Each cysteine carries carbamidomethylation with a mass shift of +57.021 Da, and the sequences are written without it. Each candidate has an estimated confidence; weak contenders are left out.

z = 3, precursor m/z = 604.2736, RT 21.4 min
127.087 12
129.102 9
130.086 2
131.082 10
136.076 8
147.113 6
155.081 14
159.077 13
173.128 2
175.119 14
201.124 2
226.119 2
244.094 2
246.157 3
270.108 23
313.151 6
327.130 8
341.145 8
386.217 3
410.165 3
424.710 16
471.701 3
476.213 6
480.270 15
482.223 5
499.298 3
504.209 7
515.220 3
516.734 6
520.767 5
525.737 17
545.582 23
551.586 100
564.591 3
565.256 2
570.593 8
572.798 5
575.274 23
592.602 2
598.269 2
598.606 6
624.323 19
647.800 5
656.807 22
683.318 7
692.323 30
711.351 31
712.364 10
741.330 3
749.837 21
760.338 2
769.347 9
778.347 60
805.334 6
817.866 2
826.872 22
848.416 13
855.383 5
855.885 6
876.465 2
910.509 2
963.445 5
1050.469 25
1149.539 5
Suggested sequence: TGPGDAYVSDHSGSPHAR
How sure: 99%
Other possibilities: -
Modified residues: none
Elemental formula: C75H111N25O28
Calculated monoisotopic mass: 1809.8030 Da
Precursor mass error: -2.2 ppm
Share of listed intensity explained: 86%
Bonds covered: 15 of 17
Measured neutral mass: 1809.799 Da
Order taken from the database: G13-S14, P15-H16
Ions assigned: 127.09 [GP-CO internal] | 131.08 [a_2] | 136.08 [Y immonium] | 155.08 [GP internal] | 159.08 [b_2] | 175.12 [y_1] | 244.09 [GDA internal] | 246.16 [y_2] | 270.11 [PGD internal] | 313.15 [b_4] | 327.13 [GPGD internal] | 341.15 [PGDA internal] | 410.17 [b_5-H2O] | 424.71 [y_8++] | 480.27 [y_4] | 482.22 [y_9++] | 504.21 [PGDAY internal] | 516.73 [y_10-H2O++] | 525.74 [y_10++] | 551.59 [y_16+++] | 570.59 [y_17+++] | 575.27 [y_11++] | 598.27 [prec-H2O+++] | 598.61 [prec-NH3+++] | 624.32 [y_6] | 647.80 [y_12-H2O++] | 656.81 [y_12++] | 683.32 [y_13-H2O++] | 692.32 [y_13++] | 711.35 [y_7] | 741.33 [y_14-NH3++] | 749.84 [y_14++] | 769.35 [y_15-H2O++] | 778.35 [y_15++] | 817.87 [y_16-H2O++] | 826.87 [y_16++] | 848.42 [y_8] | 855.38 [y_17++] | 855.89 [y_17++ isotope] | 963.45 [y_9] | 1050.47 [y_10] | 1149.54 [y_11]

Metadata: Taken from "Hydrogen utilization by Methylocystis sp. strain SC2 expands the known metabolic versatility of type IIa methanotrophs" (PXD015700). Origin (species): Methylocystis hydrogenophila. The sample: strain: SC2; material: cells. The peptides result from digestion with trypsin. Measurements were performed with Q Exactive as the instrument.